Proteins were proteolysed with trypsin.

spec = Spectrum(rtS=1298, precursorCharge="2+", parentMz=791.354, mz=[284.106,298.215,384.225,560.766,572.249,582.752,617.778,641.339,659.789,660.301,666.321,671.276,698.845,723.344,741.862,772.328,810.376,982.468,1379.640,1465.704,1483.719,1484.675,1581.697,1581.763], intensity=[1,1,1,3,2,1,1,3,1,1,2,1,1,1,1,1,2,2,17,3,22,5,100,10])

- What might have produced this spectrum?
  SDPYHATSGALS[Phospho]PAK 99%

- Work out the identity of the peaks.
  y4-H3PO4 (384.225), y13-H3PO4++ (641.339), y6 (666.321), b6 (671.276), y14-H3PO4++ (698.845), y7 (723.344), b7 (772.328), y8 (810.376), y10 (982.468), y13 (1379.640), precursor (1581.697)

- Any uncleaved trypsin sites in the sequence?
  Zero.

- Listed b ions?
  b6 and b7.

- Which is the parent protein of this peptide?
  Gap junction alpha-1 protein (GJA1, P17302), residues 244 to 258.